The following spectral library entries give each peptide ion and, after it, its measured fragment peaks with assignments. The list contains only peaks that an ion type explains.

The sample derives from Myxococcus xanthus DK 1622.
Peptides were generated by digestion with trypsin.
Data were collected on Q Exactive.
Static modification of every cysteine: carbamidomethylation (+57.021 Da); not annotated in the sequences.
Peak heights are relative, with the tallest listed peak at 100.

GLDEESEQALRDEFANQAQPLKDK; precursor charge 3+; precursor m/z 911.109
211.144 8 internal PL
217.082 14 internal ES
229.118 9 internal LD
243.108 7 internal NQ
245.077 48 internal DE
258.144 6 a3
259.092 7 internal EE
262.139 22 y2
286.140 47 b3
314.145 6 internal ANQ
339.239 23 internal PLK
374.118 15 internal DEE
387.187 9 a4
390.242 17 y3
397.172 9 b4-H2O
415.184 13 b4
454.267 11 internal PLKD
526.214 7 b5-H2O
544.224 8 b5
556.800 4 y10^2
582.360 8 y5-H2O
600.372 100 y5
710.415 9 y6-H2O
711.406 16 y6-NH3
728.427 10 y6
799.466 24 y7
830.442 11 y14^2
886.960 12 y15^2
905.434 9 prec-NH3^3
913.969 4 y16-NH3^2
922.480 18 y16^2
927.518 6 y8
977.499 6 y17-H2O^2
986.522 16 y17^2
1041.572 20 y9
1051.041 15 y18^2
1086.032 21 y19-NH3^2
1094.553 55 y19^2
1112.608 19 y10
1150.065 7 y20-H2O^2
1150.559 17 y20-NH3^2
1159.071 41 y20^2
1215.083 9 y21-NH3^2
1223.609 15 y21^2
1259.672 9 y11
1272.604 20 y22-NH3^2
1281.114 56 y22^2
1472.661 14 b13
1619.719 7 b14
1690.766 11 b15
Match confidence: 0.99

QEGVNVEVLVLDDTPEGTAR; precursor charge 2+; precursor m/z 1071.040
175.119 21 y1
185.165 6 internal VL-CO
186.124 6 internal VN-CO
213.160 19 internal VL
214.119 13 internal VN
230.114 11 a2
240.097 5 b2-H2O
241.081 5 b2-NH3
246.156 17 y2
258.109 21 b2
271.140 12 internal GVN
298.103 3 b3-NH3
315.132 23 b3
343.161 13 internal NVE
396.188 15 b4-H2O
397.172 20 b4-NH3
404.225 18 y4
414.200 13 b4
442.229 12 internal VNVE
510.231 7 b5-H2O
511.215 35 b5-NH3
528.243 12 b5
609.299 6 b6-H2O
610.284 63 b6-NH3
627.312 7 b6
630.321 35 y6
731.368 57 y7
738.342 4 b7-H2O
739.328 33 b7-NH3
756.352 12 b7
838.394 17 b8-NH3
846.393 36 y8
855.423 6 b8
951.471 5 b9-NH3
961.421 54 y9
968.502 6 b9
998.504 4 y19-NH3^2
1050.547 5 b10-NH3
1062.036 41 prec-H2O^2
1074.507 100 y10
1173.574 67 y11
1286.658 85 y12
1385.732 46 y13
1496.750 12 y14-H2O
1514.771 77 y14
1613.836 22 y15
1727.879 41 y16
Match confidence: 0.99

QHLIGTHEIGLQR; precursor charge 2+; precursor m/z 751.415
110.072 14 immonium H
175.119 26 y1
223.154 3 internal HL-CO
248.114 46 b2-H2O
249.098 90 b2-NH3
251.151 6 internal HL
266.125 46 b2
286.150 2 y2-NH3
303.178 3 y2
361.198 22 b3-H2O
362.182 58 b3-NH3
379.209 46 b3
425.175 2 internal GTHE
473.285 20 y4
475.268 10 b4-NH3
505.771 2 y9^2
532.287 7 b5-NH3
562.315 9 y10^2
586.368 18 y5
618.860 14 y11^2
687.384 9 y12^2
715.410 12 y6
742.409 71 prec-H2O^2
742.906 98 prec-NH3^2
852.468 29 y7
899.433 6 b8-NH3
953.518 18 y8
992.523 2 y9-H2O
993.517 3 y9-NH3
1010.538 100 y9
1123.622 71 y10
1236.704 61 y11
Match confidence: 0.99